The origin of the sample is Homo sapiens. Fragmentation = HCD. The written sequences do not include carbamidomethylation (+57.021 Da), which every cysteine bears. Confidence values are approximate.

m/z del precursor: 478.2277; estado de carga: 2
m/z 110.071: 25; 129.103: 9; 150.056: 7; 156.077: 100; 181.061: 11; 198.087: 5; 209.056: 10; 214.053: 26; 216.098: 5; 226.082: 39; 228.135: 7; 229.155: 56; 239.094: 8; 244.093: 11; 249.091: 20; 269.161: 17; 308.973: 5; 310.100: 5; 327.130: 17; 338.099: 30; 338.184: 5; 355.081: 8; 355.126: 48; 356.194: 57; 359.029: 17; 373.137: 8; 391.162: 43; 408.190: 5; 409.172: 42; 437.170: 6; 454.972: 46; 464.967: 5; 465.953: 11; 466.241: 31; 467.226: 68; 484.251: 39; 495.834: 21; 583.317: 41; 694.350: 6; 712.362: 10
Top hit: ENEVQSLH
Confidence: 99%
Could also be: none
Chemical formula: C39H62N12O16 | Calculated monoisotopic mass: 954.4407 Da | Precursor error: +0.2 ppm | Intensity explained: 55% | Bond coverage: 6 of 7 | Protein: Kinectin (KTN1, Q86UP2) | Protein positions: 526-533 | Residues whose order the peaks leave open: E1-N2
Annotation: 156.08 (y1), 467.23 (y4-NH3), 356.19 (y3), 355.13 (b3-H2O), 583.32 (y5), 484.25 (y4), 226.08 (b2-H2O), 466.24 (y4-H2O), 110.07 (imm H), 269.16 (y2), 244.09 (b2), 712.36 (y6), 373.14 (b3), 228.14 (internal-VQ), 694.35 (y6-H2O), 216.10 (a2), 338.18 (y3-H2O)